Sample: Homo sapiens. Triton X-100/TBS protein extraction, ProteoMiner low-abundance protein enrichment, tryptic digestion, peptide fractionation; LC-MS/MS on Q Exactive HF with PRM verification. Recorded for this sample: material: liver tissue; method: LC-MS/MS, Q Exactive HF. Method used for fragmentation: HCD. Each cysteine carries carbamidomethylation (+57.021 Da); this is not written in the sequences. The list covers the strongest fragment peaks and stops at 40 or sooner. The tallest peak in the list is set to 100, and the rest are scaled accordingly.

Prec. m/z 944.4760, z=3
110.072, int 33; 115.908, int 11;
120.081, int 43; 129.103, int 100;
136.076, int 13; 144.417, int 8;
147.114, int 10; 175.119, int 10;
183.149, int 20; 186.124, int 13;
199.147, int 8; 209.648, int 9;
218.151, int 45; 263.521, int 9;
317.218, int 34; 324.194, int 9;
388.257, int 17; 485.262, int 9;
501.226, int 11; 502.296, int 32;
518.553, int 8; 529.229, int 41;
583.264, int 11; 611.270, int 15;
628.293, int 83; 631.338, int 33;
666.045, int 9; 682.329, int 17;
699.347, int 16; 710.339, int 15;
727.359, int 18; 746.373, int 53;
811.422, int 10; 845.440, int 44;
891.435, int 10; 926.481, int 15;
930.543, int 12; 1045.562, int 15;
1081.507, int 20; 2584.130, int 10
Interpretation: [+42.0106]-KPIHHFLGTSTFSQYTVVDENAVAK
Estimated confidence: fairly high
PTMs: acetylation on the N-terminus | Elemental formula: C129H195N33O39 | Calculated mass: 2830.4290 Da | Matched intensity: 56% | Species: Homo sapiens
Annotated peaks: y1-H2O 129.103 | y7 746.373 | y2 218.151 | y8 845.440 | immonium F 120.081 | y3 317.218 | immonium H 110.072 | y6 631.338 | y5 502.296 | y4 388.257 | y9-H2O 926.481 | y10 1045.562 | immonium Y 136.076 | y1 147.114 | internal-PIHH 485.262 | internal-VV 199.147